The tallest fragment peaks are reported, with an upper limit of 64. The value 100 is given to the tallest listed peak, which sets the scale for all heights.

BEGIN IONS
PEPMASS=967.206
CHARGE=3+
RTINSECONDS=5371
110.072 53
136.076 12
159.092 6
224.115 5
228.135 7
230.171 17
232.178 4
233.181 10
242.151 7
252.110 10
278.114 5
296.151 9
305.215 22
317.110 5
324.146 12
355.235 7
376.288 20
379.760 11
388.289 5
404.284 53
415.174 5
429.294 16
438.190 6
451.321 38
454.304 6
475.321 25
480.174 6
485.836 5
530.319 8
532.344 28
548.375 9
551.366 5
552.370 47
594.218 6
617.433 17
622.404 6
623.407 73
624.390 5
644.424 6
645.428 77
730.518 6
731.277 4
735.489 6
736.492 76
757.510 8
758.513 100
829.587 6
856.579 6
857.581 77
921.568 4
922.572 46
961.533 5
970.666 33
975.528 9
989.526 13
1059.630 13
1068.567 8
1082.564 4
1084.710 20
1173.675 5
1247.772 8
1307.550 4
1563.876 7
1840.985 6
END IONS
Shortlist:
* (tmtpro)-VAGLLVLNYSNDYNHWLATK(tmtpro) (99%)
PTMs: a TMTpro tag on the N-terminus and a TMTpro tag on K20
Theoretical neutral mass: 2898.5889 Da
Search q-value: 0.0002
Protein: Carbamoyl-phosphate synthase [ammonia], mitochondrial (Cps1, Q8C196)
Observed mass: 2898.596 Da
Order taken from the database: S10-D12
Ions assigned:
ion	m/z
Imm-H	110.072
Imm-Y	136.076
Imm-W	159.092
int NH-28	224.115
int LN	228.135
int AGL	242.151
int NH	252.110
int NY	278.114
int HW-28	296.151
cleaved tag	305.215
int SND	317.110
int HW	324.146
int AGLL	355.235
a1	376.288
b1	404.284
int YNH	415.174
int NHW	438.190
y1	451.321
b2	475.321
int YSND	480.174
y6(2+)	530.319
b3	532.344
y2	552.370
a4	617.433
y3	623.407
b4	645.428
a5	730.518
y4	736.492
b5	758.513
a6	829.587
b6	857.581
y5	922.572
p-17(3+)	961.533
b7	970.666
b15(2+)	989.526
y6	1059.630
b16(2+)	1082.564
b8	1084.710
y7	1173.675
b9	1247.772
b12	1563.876
b14	1840.985

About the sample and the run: The biological material was derived from Mus musculus. Sample details: run type: fraction series; material: liver; fraction: 22. Proteins were subjected to digestion with trypsin. MS2 spectra: HCD, acquired on Orbitrap Exploris 480.